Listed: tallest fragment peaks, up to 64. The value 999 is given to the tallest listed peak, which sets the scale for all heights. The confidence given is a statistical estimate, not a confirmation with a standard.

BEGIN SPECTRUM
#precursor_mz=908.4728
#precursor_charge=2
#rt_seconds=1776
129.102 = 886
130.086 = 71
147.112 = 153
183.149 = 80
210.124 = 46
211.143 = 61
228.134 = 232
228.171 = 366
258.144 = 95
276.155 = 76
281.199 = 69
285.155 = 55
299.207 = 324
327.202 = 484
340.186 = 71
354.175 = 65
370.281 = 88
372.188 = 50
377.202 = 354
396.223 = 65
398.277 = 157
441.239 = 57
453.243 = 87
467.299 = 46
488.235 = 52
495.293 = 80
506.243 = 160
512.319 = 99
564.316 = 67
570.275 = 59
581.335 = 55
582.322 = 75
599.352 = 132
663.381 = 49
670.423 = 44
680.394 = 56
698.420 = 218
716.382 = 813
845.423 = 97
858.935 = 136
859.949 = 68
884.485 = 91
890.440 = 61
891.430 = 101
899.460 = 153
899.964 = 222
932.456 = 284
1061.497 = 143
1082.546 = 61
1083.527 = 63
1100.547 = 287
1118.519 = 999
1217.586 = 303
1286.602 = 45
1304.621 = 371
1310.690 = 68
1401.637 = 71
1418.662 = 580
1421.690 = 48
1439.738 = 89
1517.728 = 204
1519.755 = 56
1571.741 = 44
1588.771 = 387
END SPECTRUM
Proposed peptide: VKAVNSVGESEPLETEK
Est. probability: 99%
Could also be: n/a
Modified residues: none | Chemical formula: C77H130N20O30 | Mass error: +2.7 ppm | Share of listed intensity explained: 85% | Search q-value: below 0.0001 | Stretches of unproven order: P12-L13
Peak annotations: y10 = 1118.519 | y1-H2O = 129.102 | y6 = 716.382 | y13 = 1418.662 | y15 = 1588.771 | y12 = 1304.621 | b2 = 228.171 | y3 = 377.202 | b3 = 299.207 | y11 = 1217.586 | b11 = 1100.547 | y8 = 932.456 | p-NH3²⁺ = 899.964 | b7 = 698.420 | y14 = 1517.728 | y4 = 506.243 | b4 = 398.277 | y1 = 147.112 | p-H2O²⁺ = 899.460 | y9 = 1061.497 | y16²⁺ = 858.935 | b6 = 599.352 | b5 = 512.319 | y7 = 845.423 | y2-H2O = 258.144 | b9 = 884.485 | b14 = 1439.738 | a4 = 370.281 | b5-NH3 = 495.293 | y2 = 276.155 | b6-NH3 = 582.322 | internal EPL = 340.186 | y13-NH3 = 1401.637 | y1-NH3 = 130.086 | b3-H2O = 281.199 | b13 = 1310.690 | b11-NH3 = 1083.527 | b2-NH3 = 211.143 | b11-H2O = 1082.546 | internal PLETE = 570.275 | b6-H2O = 581.335 | internal AVN = 285.155 | y4-H2O = 488.235 | internal AVNS = 372.188 | y12-H2O = 1286.602 | a7 = 670.423 | y15-NH3 = 1571.741

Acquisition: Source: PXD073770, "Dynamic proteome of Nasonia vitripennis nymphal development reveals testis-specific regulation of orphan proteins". In terms of species, the sample is from Nasonia vitripennis. The digest was prepared with trypsin. Note that the instrument was Q Exactive HF.